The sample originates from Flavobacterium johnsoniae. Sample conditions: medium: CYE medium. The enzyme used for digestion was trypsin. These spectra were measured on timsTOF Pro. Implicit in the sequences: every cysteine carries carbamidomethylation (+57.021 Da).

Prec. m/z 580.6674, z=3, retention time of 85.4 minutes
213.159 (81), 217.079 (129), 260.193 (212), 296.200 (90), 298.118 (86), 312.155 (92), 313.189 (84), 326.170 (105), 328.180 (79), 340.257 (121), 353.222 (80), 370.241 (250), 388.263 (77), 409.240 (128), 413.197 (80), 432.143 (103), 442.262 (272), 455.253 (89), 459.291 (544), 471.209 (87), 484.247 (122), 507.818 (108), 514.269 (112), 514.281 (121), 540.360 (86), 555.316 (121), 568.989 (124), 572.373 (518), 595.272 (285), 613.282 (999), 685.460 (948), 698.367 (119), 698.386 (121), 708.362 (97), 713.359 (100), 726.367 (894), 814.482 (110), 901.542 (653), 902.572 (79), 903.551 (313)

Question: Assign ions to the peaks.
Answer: 260.193 y(2); 313.189 internal-IAQ; 326.170 b(3); 388.263 y(3); 413.197 b(4); 442.262 y(4)-NH3; 459.291 y(4); 484.247 b(5); 507.818 y(9)(2+); 572.373 y(5); 595.272 b(6)-H2O; 613.282 b(6); 685.460 y(6); 698.367 a(7); 708.362 b(7)-H2O; 726.367 b(7); 901.542 y(8)

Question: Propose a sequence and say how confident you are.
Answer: PIDSAELLSEIIAQIK
ID confidence: near certain, 99%
Could also be: none in contention